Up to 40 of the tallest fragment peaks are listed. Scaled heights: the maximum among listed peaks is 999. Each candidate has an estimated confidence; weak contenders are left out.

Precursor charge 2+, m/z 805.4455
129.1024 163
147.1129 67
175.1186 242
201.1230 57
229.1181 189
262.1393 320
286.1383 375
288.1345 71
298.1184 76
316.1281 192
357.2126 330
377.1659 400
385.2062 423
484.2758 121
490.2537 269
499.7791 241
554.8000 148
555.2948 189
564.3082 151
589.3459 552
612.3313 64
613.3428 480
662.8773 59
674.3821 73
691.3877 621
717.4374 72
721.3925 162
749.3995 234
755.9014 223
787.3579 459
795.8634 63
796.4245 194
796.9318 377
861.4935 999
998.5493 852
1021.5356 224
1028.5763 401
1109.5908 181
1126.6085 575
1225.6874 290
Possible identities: {"VEGVVQHGSKPGLFR": "firm"}
Modifications: none | Chemical formula: C72H116N22O20 | Monoisotopic mass: 1608.8736 Da | Protein match: Integrator complex subunit 7 (INTS7, Q9NVH2) | Protein positions: 831-845 | Order not fixed by the main ion series: G8-S9, P11-F14
What each peak is:
129.1024 163 ?
147.1129 67 ?
175.1186 242 y1
201.1230 57 a2
229.1181 189 b2
262.1393 320 ?
286.1383 375 b3
288.1345 71 ?
298.1184 76 ?
316.1281 192 ?
357.2126 330 a4
377.1659 400 ?
385.2062 423 b4
484.2758 121 b5
490.2537 269 ?
499.7791 241 y9 2+
554.8000 148 y10-H2O 2+
555.2948 189 y10-NH3 2+
564.3082 151 ?
589.3459 552 y5
612.3313 64 b6
613.3428 480 y11 2+
662.8773 59 y12 2+
674.3821 73 ?
691.3877 621 y13 2+
717.4374 72 y6
721.3925 162 a7
749.3995 234 b7
755.9014 223 y14 2+
787.3579 459 ?
795.8634 63 ?
796.4245 194 ?
796.9318 377 prec-NH3 2+
861.4935 999 y8
998.5493 852 y9
1021.5356 224 b10
1028.5763 401 ?
1109.5908 181 y10-NH3
1126.6085 575 y10
1225.6874 290 y11

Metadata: The sample originates from Homo sapiens. Fragmented by HCD.